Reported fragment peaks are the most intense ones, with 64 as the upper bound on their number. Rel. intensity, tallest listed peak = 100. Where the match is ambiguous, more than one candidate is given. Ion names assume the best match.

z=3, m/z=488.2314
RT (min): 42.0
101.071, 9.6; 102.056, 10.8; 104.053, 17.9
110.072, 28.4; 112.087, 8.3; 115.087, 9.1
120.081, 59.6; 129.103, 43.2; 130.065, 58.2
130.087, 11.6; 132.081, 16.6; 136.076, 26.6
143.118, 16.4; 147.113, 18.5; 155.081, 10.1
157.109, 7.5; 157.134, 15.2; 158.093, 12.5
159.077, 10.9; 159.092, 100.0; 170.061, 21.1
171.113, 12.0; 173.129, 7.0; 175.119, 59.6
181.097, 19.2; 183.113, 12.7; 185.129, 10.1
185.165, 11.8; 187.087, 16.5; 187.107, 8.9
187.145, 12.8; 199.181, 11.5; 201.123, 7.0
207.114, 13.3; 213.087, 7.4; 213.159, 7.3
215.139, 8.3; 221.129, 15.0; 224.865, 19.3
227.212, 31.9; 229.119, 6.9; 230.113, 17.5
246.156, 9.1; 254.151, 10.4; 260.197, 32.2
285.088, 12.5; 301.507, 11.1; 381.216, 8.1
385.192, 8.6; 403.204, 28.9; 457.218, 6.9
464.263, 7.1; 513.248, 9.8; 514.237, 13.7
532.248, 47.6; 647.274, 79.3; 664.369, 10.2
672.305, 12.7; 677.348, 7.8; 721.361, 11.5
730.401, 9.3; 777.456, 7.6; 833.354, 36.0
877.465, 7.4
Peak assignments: 175.119 y1, 532.248 y4, 647.274 y5, 833.354 y6, 171.113 b2, 403.204 b4, 157.109 y1-H2O, 158.093 y1-NH3, 385.192 b4-H2O, 513.248 b5-H2O, 514.237 b5-NH3, 143.118 a2, 101.071 imm(Q), 102.056 imm(E), 104.053 imm(M), 112.087 imm(R-NH3), 159.092 imm(W)
Suggested sequence: LGMTQVWDENNR (firm)
Intensity explained: 39%; Bond coverage: 6 of 11; Protein match: Large ribosomal subunit protein uL3 (rplC, A0ABY6IA71); Residues: 13-24; Protein's organism: Streptomyces peucetius

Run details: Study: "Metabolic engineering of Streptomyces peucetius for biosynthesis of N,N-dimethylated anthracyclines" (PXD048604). This one is from Streptomyces peucetius subsp. caesius. Enzymatic digestion was performed using trypsin. Run on Q Exactive HF, fragmented with HCD.